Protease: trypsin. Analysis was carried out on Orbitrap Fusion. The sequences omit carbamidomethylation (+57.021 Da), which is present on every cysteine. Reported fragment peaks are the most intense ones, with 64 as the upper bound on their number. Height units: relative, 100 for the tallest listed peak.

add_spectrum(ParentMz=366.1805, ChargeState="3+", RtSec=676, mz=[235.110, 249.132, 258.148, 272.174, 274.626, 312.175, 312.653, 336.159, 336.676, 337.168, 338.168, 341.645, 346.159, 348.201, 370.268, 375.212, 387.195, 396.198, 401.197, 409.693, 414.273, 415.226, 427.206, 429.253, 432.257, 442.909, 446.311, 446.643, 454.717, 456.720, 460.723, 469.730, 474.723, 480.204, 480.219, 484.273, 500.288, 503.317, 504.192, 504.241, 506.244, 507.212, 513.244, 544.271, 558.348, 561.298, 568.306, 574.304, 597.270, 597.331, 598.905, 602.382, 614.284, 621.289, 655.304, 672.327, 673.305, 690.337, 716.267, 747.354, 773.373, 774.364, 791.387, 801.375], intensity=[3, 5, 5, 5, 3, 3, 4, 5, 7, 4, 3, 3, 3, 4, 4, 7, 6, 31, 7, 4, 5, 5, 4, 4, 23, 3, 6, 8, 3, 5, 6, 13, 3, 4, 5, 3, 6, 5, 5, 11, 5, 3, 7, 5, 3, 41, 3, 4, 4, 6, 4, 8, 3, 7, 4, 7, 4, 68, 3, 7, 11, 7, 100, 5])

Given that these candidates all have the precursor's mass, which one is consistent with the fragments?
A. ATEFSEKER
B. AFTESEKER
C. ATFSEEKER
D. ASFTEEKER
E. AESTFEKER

Pick D, ASFTEEKER. For the b and y ions, the match counts are 3 for A, 3 for B, 4 for C, 7 for D and 3 for E.

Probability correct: 99%
Identified fragments: {"387.20": "y6-H2O^2", "396.20": "y6^2", "415.23": "y3-NH3", "432.26": "y3", "460.72": "y7-H2O^2", "469.73": "y7^2", "504.24": "y8-H2O^2", "513.24": "y8^2", "544.27": "y4-NH3", "561.30": "y4", "672.33": "y5-H2O", "673.31": "y5-NH3", "690.34": "y5", "773.37": "y6-H2O", "774.36": "y6-NH3", "791.39": "y6"}